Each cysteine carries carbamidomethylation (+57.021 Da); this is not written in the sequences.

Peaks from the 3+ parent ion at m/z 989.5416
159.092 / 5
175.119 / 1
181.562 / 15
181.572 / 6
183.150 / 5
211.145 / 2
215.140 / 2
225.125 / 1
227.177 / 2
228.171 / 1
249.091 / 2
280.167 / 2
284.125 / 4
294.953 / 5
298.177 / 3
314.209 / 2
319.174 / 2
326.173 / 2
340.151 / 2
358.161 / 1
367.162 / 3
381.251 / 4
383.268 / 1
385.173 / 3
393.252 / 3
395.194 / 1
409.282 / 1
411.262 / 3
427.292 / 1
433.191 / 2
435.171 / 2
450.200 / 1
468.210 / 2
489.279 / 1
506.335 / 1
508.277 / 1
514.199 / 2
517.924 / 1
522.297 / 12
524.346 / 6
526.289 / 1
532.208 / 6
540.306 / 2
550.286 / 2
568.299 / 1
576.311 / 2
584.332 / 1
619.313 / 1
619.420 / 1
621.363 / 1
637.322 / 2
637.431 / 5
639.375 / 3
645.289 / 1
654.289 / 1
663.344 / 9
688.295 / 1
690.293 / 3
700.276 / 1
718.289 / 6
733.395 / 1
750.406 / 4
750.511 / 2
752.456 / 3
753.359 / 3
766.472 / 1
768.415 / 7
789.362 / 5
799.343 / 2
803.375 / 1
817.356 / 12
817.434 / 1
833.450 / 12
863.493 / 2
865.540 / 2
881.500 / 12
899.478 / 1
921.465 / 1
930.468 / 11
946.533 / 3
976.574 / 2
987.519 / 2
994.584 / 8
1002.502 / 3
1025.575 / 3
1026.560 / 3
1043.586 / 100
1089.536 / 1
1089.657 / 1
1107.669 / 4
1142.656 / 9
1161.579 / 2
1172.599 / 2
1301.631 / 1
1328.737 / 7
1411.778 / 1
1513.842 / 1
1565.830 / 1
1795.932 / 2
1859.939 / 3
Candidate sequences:
#1 ELDPISLILIPGETM(ox)WVPIK(ac)SSK(ac)SGR | 85%
#2 ELDPISLILIP(ox)GETMWVPIK(ac)SSK(ac)SGR | 5%
The doubt is over which residue is modified.
Formula: C134H220N32O41S | Explained intensity: 73% | Bond coverage: 16 of 25 | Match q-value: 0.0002 | Protein match: 26S proteasome regulatory subunit RPN13 (RPN13, O13563) | Protein positions: 60-85 | Order not fixed by the main ion series: E1-D3, P4-I5, S6-L7, P11-M15, S24-G25
Peak annotations (first sequence):
175.12 y1 +R
319.17 y3 +SG
489.28 y4 +K(ac)
576.31 y5 +S
663.34 y6 +S
833.45 y7 +K(ac)
946.53 y8 +I
1043.59 y9 +P
522.30 y9++
1142.66 y10 +V
1328.74 y11 +W
1859.94 y16
930.47 y16++
358.16 b3 +ELD
568.30 b5 +PI
768.42 b7 +SL
881.50 b8 +I
994.58 b9 +L
1107.67 b10 +I
1025.58 y9-H2O
1026.56 y9-NH3
1411.78 y12-CH4SO
1795.93 y16-CH4SO
921.47 y16-H2O++
225.13 b2-H2O
340.15 b3-H2O
550.29 b5-H2O
637.32 b6-H2O
750.41 b7-H2O
863.49 b8-H2O
976.57 b9-H2O
1089.66 b10-H2O
215.14 a2
540.31 a5
183.15 int(PI-CO)
211.15 int(PI)
227.18 int(LI)
249.09 int(TM(ox))
280.17 int(PIS-H2O)
284.13 int(PGE)
298.18 int(PIS)
314.21 int(ISL)
326.17 int(LDP)
381.25 int(PIK(ac))
385.17 int(PGET)
411.26 int(PISL)
427.29 int(ISLI)
433.19 int(M(ox)WV)
435.17 int(TM(ox)W)
524.35 int(PISLI)
532.21 int(PGETM(ox))
637.43 int(PISLIL)
718.29 int(PGETM(ox)W)
159.09 imm W

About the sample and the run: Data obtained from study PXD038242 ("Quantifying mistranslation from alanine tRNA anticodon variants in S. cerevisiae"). This sample is of Saccharomyces cerevisiae origin. Recorded for this sample: material: cells; medium: medium lacking leucine and uracil. Proteolytic enzyme: trypsin. The spectra come from Orbitrap Eclipse, and fragmentation was by HCD.